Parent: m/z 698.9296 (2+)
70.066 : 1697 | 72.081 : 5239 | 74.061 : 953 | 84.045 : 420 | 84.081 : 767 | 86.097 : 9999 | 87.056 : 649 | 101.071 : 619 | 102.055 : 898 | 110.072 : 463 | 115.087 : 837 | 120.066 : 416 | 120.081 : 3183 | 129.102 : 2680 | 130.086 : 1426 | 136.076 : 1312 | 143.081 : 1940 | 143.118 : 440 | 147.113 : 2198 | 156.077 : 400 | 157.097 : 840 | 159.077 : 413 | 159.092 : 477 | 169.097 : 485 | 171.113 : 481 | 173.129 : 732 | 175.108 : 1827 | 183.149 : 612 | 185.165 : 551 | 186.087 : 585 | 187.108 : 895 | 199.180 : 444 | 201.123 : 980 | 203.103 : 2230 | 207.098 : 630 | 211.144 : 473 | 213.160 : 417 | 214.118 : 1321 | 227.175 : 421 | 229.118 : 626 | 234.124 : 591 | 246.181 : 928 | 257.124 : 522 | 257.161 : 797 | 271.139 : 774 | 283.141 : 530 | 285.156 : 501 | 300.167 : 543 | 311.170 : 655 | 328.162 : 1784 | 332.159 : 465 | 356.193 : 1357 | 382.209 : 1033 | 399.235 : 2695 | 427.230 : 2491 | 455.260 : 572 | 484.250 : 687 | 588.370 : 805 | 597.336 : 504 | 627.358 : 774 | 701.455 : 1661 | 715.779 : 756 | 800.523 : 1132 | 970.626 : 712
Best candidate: AAAGGVGLVLTQIVK (high)
Modified residues: none | Chemical formula: C63H113N17O18 | Matched intensity: 63%
Annotated peaks:
86.097  Imm-L/I
72.081  Imm-V
399.235  a6
129.102  y1-H2O
427.230  b6
147.113  y1
143.081  b2
328.162  b5
701.455  y6
130.086  y1-NH3
214.118  b3
800.523  y7
74.061  Imm-T
246.181  y2
157.097  internal GV
115.087  a2
588.370  y5
271.139  b4
84.081  Imm-K-NH3
970.626  y9
484.250  b7
101.071  Imm-Q
186.087  internal AGG
185.165  internal LV-CO
300.167  a5
257.124  internal AAGG
597.336  b8
285.156  internal AGGV
171.113  internal GL
143.118  internal GL-CO
84.045  Imm-Q-NH3
213.160  internal LV

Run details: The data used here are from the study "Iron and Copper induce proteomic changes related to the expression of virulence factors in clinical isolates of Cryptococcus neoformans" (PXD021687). Material from Cryptococcus neoformans VNI was analysed. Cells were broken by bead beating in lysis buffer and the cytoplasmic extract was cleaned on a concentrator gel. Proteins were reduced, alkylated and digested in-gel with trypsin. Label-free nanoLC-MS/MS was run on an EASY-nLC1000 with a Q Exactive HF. Peptides were produced with trypsin as the protease. Mass spectrometer: Q Exactive HF.